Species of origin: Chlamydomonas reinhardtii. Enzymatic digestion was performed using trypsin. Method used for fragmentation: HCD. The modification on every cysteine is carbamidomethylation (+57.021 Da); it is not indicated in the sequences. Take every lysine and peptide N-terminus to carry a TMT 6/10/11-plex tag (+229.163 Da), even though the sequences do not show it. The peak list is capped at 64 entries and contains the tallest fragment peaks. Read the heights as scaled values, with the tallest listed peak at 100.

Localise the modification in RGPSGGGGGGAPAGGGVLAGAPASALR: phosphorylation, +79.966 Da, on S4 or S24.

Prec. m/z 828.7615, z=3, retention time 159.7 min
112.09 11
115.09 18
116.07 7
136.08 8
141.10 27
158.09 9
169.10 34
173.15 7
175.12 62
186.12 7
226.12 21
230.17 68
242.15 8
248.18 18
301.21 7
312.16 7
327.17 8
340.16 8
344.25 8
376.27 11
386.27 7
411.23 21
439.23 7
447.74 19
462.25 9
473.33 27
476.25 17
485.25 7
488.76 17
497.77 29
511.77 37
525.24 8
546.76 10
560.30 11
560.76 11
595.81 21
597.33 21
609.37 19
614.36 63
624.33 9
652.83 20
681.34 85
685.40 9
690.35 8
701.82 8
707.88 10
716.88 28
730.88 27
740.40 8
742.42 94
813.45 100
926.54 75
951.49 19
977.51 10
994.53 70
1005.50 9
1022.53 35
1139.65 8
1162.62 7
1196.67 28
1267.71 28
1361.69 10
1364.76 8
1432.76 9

S4 accounts for y8 at 742.42, y9 at 813.45 and y10 at 926.54, which S24 cannot do. site: S4 | peptide: RGPS(ph)GGGGGGAPAGGGVLAGAPASALR.

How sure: 99%
What each peak is: imm(R-NH3) = 112.09; internal AP-CO = 141.10; y1-NH3 = 158.09; internal AP = 169.10; y1 = 175.12; internal GAP = 226.12; tag ion = 230.17; internal LAG = 242.15; internal APAS = 327.17; internal PAGGG = 340.16; b1 = 386.27; internal PAGGGV = 439.23; b9-H3PO4 2+ = 447.74; b10-H3PO4 2+ = 476.25; b11-H3PO4 2+ = 511.77; b10 2+ = 525.24; b12-H3PO4 2+ = 560.30; b11 2+ = 560.76; b13-H3PO4 2+ = 595.81; y6-NH3 = 597.33; b4-H3PO4 = 609.37; y6 = 614.36; b14-H3PO4 2+ = 624.33; b15-H3PO4 2+ = 652.83; b16-H3PO4 2+ = 681.34; y7 = 685.40; b15 2+ = 701.82; b17-H3PO4 2+ = 730.88; y8 = 742.42; y9 = 813.45; y10 = 926.54; b10-H3PO4 = 951.49; b11-H3PO4 = 1022.53; y13 = 1139.65; y14 = 1196.67; y15 = 1267.71; b16-H3PO4 = 1361.69; y16 = 1364.76